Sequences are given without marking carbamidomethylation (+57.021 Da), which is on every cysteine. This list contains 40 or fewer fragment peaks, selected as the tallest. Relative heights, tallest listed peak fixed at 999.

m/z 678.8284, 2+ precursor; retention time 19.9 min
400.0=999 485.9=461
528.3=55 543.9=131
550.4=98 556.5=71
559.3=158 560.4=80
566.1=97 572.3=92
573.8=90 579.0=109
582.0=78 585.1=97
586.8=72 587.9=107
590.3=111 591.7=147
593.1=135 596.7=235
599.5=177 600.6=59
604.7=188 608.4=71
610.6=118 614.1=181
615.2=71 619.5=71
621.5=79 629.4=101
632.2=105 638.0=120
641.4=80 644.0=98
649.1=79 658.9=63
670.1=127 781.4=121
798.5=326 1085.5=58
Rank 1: VTADGDPESGRPR [high, 99%]
Modified residues: none; Molecular formula: C54H89N19O22; Precursor mass error: -0.5 ppm; Explained intensity: 44%; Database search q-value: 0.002
Explained peaks:
mz,ion
400.0,y7 2+
485.9,y9 2+
559.3,b6
572.3,y5
579.0,y11 2+
629.4,y12 2+
670.1,precursor-H2O 2+
781.4,y7-NH3
798.5,y7

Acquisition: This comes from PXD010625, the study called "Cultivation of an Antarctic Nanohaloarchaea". Digestion of the proteins employed trypsin. Spectra from Orbitrap Fusion Lumos. Fragments were measured at unit resolution, so match them within 0.5 m/z.